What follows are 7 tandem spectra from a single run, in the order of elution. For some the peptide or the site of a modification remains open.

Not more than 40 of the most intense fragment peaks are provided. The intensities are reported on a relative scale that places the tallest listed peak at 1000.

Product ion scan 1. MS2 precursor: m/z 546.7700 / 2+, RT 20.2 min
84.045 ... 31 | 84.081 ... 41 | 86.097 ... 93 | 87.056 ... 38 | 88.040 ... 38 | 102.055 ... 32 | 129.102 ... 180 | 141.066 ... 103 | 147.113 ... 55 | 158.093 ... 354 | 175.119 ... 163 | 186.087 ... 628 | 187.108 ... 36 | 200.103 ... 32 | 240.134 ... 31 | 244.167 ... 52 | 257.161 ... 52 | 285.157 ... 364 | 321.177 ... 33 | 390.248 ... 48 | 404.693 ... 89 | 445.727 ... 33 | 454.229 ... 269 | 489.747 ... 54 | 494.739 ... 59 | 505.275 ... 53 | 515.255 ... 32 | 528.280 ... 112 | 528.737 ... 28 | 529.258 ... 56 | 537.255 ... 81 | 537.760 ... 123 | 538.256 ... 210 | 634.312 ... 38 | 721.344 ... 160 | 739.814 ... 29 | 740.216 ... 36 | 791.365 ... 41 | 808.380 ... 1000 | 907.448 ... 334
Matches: {"NAVSSEDSKR": "99%"}
Monoisotopic mass: 1091.5207 Da
Mass error: +4.3 ppm
Explained intensity: 79%
Bond coverage: 8 of 9
Protein: DNA mismatch repair protein Msh3 (MSH3, P20585)
Location: 179-188
Peak labels: 84.045 -> imm E-H2O, 84.081 -> imm K-NH3, 87.056 -> a1, 88.040 -> imm D, 102.055 -> imm E, 158.093 -> a2, 175.119 -> y1, 186.087 -> b2, 187.108 -> int VS, 257.161 -> a3, 285.157 -> b3, 390.248 -> y3, 404.693 -> y7^2+, 454.229 -> y8^2+, 489.747 -> y9^2+, 505.275 -> y4, 537.760 -> p-H2O^2+, 538.256 -> p-NH3^2+, 634.312 -> y5, 721.344 -> y6, 808.380 -> y7, 907.448 -> y8

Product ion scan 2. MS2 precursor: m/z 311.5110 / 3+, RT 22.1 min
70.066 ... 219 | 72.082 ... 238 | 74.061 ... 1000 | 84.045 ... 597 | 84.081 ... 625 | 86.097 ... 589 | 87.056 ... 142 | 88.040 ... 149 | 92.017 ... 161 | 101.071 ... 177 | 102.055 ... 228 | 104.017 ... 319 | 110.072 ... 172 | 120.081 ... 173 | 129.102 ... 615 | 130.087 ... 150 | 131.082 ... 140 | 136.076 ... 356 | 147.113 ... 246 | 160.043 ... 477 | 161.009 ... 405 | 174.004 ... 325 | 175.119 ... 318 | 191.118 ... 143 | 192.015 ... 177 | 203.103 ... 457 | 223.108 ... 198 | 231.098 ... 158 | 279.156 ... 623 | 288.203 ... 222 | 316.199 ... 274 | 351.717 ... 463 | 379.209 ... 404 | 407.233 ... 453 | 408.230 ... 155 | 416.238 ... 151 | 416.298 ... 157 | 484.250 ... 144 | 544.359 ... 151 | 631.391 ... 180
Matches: {"TEASQIRK": "99%"}
Monoisotopic mass: 931.5087 Da
Mass error: +2.7 ppm
Explained intensity: 54%
Bond coverage: 6 of 7
Protein: Rho GTPase-activating protein 5 (ARHGAP5, Q13017)
Location: 680-687
Peak labels: 74.061 -> y1^2+, 84.045 -> imm E-H2O, 84.081 -> imm K-NH3, 86.097 -> imm L/I, 101.071 -> imm Q, 102.055 -> imm E, 129.102 -> y1-H2O, 130.087 -> y1-NH3, 147.113 -> y1, 203.103 -> a2, 231.098 -> b2, 316.199 -> y5^2+, 351.717 -> y6^2+, 407.233 -> y7-H2O^2+, 416.238 -> y7^2+, 416.298 -> y3, 544.359 -> y4, 631.391 -> y5

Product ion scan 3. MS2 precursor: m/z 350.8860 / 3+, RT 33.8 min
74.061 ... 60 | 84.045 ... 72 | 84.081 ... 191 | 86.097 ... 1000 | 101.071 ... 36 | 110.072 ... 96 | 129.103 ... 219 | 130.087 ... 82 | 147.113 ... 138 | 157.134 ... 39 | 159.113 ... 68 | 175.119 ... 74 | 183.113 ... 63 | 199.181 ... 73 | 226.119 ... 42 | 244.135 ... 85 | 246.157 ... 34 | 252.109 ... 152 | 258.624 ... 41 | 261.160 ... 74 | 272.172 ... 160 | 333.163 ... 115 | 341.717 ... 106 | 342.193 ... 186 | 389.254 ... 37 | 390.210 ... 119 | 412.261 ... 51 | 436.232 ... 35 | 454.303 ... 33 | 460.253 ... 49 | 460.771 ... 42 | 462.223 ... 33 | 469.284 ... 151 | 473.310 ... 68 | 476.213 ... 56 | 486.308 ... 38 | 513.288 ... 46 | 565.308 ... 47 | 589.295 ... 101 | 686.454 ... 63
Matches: {"INHALLNKK": "99%"}
Monoisotopic mass: 1049.6346 Da
Mass error: +1.5 ppm
Explained intensity: 55%
Bond coverage: 6 of 8
Protein: Unconventional myosin-IXb (MYO9B, Q13459)
Location: 497-505
Peak labels: 74.061 -> y1^2+, 84.081 -> imm K-NH3, 86.097 -> imm L/I, 110.072 -> imm H, 129.103 -> y1-H2O, 130.087 -> y1-NH3, 147.113 -> y1, 252.109 -> int NH, 389.254 -> y3, 412.261 -> y7^2+, 436.232 -> b4, 460.771 -> y8-NH3^2+, 469.284 -> y8^2+, 686.454 -> y6

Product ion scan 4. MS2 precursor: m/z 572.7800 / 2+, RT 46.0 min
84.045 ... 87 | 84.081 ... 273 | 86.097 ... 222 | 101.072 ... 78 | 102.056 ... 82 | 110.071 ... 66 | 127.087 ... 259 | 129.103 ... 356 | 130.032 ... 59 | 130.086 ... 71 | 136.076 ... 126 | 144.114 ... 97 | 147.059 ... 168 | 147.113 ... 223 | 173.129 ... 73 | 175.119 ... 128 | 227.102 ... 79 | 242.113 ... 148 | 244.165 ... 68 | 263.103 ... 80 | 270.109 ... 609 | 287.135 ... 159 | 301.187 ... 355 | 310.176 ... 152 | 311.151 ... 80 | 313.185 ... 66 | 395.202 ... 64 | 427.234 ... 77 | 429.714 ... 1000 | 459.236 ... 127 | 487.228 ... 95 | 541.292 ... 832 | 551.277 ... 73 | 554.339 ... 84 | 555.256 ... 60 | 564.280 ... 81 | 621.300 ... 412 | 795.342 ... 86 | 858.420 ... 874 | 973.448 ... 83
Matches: {"[Carbamyl]-KDPEQEVEK": "85%"}
Monoisotopic mass: 1143.5408 Da
Mass error: +4.1 ppm
Explained intensity: 50%
Bond coverage: 3 of 8
Protein: Serrate RNA effector molecule homolog (SRRT, Q9BXP5)
Location: 691-699
Peak labels: 84.045 -> imm E-H2O, 84.081 -> imm K-NH3, 101.072 -> imm Q, 102.056 -> imm E, 129.103 -> y1-H2O, 130.086 -> y1-NH3, 144.114 -> a1, 147.113 -> y1, 270.109 -> b2-NH3, 287.135 -> b2, 429.714 -> y7^2+, 487.228 -> y8^2+, 858.420 -> y7, 973.448 -> y8

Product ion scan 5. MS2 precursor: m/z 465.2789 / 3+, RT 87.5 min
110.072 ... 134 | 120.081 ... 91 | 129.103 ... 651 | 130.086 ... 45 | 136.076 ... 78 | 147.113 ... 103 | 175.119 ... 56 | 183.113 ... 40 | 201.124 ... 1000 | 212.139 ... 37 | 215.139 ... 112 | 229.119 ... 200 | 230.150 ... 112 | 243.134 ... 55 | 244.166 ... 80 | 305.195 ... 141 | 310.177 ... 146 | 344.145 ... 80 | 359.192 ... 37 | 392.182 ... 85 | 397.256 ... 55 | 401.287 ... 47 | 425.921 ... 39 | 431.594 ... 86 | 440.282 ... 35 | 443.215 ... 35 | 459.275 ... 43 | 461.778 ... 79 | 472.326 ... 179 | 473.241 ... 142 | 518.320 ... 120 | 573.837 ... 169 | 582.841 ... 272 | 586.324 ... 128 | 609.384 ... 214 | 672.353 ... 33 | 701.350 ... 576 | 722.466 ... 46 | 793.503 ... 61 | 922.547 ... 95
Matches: {"TKEIEAIHAILR": "99%"}
Monoisotopic mass: 1392.8089 Da
Mass error: +4.3 ppm
Explained intensity: 36%
Bond coverage: 10 of 11
Protein: Thyroid receptor-interacting protein 11 (TRIP11, Q15643)
Location: 54-65
Peak labels: 110.072 -> imm H, 175.119 -> y1, 212.139 -> b2-H2O, 230.150 -> b2, 305.195 -> y5^2+, 359.192 -> b3, 397.256 -> y7^2+, 401.287 -> y3, 431.594 -> y11^3+, 443.215 -> int EIEA, 459.275 -> p-H2O^3+, 461.778 -> y8^2+, 472.326 -> y4, 518.320 -> y9^2+, 573.837 -> y10-H2O^2+, 582.841 -> y10^2+, 609.384 -> y5, 672.353 -> b6, 722.466 -> y6, 793.503 -> y7, 922.547 -> y8

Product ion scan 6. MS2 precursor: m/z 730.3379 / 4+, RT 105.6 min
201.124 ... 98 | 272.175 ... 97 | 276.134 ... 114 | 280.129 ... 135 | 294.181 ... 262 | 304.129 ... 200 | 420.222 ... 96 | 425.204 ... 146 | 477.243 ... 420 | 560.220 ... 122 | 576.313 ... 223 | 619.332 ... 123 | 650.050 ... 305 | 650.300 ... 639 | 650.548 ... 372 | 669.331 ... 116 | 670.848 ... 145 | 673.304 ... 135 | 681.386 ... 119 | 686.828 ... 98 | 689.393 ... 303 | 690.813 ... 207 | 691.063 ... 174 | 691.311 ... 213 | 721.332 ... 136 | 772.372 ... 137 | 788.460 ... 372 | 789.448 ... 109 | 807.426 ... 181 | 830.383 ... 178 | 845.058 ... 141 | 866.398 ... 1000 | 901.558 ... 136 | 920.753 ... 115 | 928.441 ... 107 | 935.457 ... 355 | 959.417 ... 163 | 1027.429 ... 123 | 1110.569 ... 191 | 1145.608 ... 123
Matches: {"ASYPC[Carbamidomethyl]M[Oxidation]SLHGGIDQYDRDSIINDFK": "60%"}
Peak labels: 294.181 -> y2, 304.129 -> b3-H2O, 650.050 -> y22^4+, 650.300 -> y22^4+ iso1, 650.548 -> y22^4+ iso2, 690.813 -> y23^4+, 691.063 -> y23^4+ iso1, 691.311 -> y23^4+ iso2, 866.398 -> y22^3+, 920.753 -> y23^3+, 928.441 -> y16^2+

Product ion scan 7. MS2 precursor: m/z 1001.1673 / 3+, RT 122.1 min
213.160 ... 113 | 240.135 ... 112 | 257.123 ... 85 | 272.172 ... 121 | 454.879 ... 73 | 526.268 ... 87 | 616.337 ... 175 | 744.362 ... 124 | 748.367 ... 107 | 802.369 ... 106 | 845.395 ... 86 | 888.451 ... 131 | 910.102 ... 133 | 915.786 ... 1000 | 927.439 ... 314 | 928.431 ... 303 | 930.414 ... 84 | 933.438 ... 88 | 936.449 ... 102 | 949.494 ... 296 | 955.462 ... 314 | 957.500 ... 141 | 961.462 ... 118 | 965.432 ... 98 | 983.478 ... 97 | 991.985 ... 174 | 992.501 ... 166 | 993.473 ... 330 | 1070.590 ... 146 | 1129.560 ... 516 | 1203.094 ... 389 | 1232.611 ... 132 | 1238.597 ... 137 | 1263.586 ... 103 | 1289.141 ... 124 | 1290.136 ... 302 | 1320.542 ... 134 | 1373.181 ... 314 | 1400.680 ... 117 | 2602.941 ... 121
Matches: {"AGQPATAFSQQDLLDGAVLYSHN[Deamidated]GSLSPR": "90%"}
Monoisotopic mass: 3000.4577 Da
Mass error: +7.4 ppm
Explained intensity: 44%
Bond coverage: 8 of 28
Protein: Chondroitin sulfate proteoglycan 4 (CSPG4, Q6UVK1)
Location: 1180-1208
Peak labels: 257.123 -> b3, 272.172 -> y2, 526.268 -> b6, 616.337 -> y6, 744.362 -> b8, 915.786 -> y26^3+, 955.462 -> y9, 1129.560 -> y21^2+, 1203.094 -> y22^2+, 1238.597 -> y23^2+, 1289.141 -> y24^2+, 1373.181 -> y26^2+

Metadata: Sample from Homo sapiens. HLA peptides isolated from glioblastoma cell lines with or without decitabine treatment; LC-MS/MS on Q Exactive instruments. Sample conditions: material: glioblastoma cell line cells. The experiment used HCD for fragmentation.